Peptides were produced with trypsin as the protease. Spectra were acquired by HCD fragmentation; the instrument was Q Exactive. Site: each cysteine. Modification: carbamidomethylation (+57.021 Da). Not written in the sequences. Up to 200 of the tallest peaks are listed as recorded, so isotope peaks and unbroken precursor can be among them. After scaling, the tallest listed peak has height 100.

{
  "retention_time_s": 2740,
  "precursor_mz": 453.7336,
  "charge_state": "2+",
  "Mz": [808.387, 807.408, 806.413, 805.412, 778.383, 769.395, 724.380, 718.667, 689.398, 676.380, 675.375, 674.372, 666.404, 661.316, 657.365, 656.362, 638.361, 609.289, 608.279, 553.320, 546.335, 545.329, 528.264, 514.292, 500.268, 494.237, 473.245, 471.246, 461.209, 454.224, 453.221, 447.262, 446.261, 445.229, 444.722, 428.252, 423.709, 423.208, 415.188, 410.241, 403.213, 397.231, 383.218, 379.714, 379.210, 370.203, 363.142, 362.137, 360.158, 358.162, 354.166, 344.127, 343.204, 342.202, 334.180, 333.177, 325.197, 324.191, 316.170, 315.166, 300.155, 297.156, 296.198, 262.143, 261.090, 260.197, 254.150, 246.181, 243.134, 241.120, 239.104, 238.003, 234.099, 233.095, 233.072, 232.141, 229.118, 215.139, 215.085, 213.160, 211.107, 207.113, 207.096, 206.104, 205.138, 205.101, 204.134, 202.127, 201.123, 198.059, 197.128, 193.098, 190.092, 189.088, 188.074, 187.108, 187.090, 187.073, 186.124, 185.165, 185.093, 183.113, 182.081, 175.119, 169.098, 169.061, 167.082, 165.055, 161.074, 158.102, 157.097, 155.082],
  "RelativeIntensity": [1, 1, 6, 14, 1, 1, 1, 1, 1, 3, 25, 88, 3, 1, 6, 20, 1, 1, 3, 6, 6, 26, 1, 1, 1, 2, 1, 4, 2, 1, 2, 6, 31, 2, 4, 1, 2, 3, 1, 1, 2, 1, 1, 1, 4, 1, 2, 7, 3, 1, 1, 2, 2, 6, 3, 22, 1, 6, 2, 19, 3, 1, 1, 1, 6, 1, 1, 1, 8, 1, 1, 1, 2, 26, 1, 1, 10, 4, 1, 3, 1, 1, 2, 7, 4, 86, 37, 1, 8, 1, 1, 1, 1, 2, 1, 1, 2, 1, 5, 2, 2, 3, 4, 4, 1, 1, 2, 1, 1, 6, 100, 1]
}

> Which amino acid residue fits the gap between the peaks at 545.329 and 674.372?
The observed gap, 129.043, agrees with the residue mass of glutamate (E), 129.043.

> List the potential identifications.
TMEVLEGK - 0.99

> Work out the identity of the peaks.
674.372: y(6)
205.101: a(2)
204.134: y(2)
446.261: y(4)
545.329: y(5)
233.095: b(2)
675.375: y(6)+i
333.177: y(3)
656.362: y(6)-H2O
315.166: y(3)-H2O
805.412: y(7)
229.118: int. EV
243.134: int. LE
201.123: int. EV-CO
362.137: b(3)
206.104: a(2)+i
342.202: int. EVL
261.090: int. ME
657.365: y(6)-H2O+i
546.335: y(5)+i
324.191: int. EVL-H2O
447.262: y(4)+i
806.413: y(7)+i
186.124: y(2)-H2O
215.139: int. LE-CO
205.138: y(2)+i
471.246: int. EVLE
360.158: int. MEV
334.180: y(3)+i
676.380: y(6)+2i
213.160: int. VL
300.155: int. LEG
316.170: y(3)-H2O+i
185.165: int. VL-CO
234.099: b(2)+i
344.127: b(3)-H2O
461.209: b(4)
403.213: y(7)^2
343.204: int. EVL+i
363.142: b(3)+i
428.252: y(4)-H2O
187.108: y(2)-NH3
187.073: int. EG
473.245: int. MEVL
202.127: int. EV-CO+i
215.085: b(2)-H2O
325.197: int. EVL-H2O+i
211.107: int. EV-H2O
169.061: int. EG-H2O

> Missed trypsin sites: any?
Count: 0.

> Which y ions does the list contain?
y2, y3, y4, y5, y6 and y7.

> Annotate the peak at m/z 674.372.
m/z 674.372 is due to y(6), that is, the last 6 residues (EVLEGK), charge 1+.